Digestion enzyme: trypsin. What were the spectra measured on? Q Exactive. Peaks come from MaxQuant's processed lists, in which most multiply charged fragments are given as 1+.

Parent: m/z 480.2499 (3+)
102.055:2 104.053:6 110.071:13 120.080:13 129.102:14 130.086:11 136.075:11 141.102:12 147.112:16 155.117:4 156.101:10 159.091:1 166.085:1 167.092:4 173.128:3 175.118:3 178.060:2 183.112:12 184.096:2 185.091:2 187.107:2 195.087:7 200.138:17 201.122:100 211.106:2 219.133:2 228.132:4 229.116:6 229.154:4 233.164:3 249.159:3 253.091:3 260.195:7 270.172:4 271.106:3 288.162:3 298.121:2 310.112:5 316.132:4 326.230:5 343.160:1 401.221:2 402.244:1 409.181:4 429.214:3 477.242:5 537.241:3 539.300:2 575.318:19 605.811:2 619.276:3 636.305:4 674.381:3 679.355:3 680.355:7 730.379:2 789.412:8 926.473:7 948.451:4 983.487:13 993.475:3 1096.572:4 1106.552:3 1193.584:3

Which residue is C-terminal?
Lysine, symbol K.

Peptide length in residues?
Length: 13 residues.

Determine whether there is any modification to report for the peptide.
No reportable modification.

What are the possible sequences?
DINIGHDVPSMLK (near certain)

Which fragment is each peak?
104.053 is Imm-M | 110.071 is Imm-H | 129.102 is y1-18 | 130.086 is y1-17 | 147.112 is y1 | 167.092 is int. GH-28 | 185.091 is int. PS | 195.087 is int. GH | 200.138 is int. IN-28 | 201.122 is a2 | 211.106 is b2-18 | 228.132 is int. IN | 229.116 is b2 | 253.091 is int. HD | 260.195 is y2 | 288.162 is y5^2 | 298.121 is int. PSM-18 | 310.112 is int. GHD | 316.132 is int. PSM | 343.160 is b3 | 409.181 is int. GHDV | 429.214 is int. PSML | 575.318 is y5 | 605.811 is y11^2 | 674.381 is y6 | 789.412 is y7 | 926.473 is y8 | 983.487 is y9 | 1096.572 is y10 | 1193.584 is y11-17

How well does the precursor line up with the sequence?
Calculated m/z 480.2501 implies an error of -0.5 ppm.

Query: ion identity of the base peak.
m/z 201.122 corresponds to a2, i.e. the first 2 residues (DI), charge 1+, minus CO.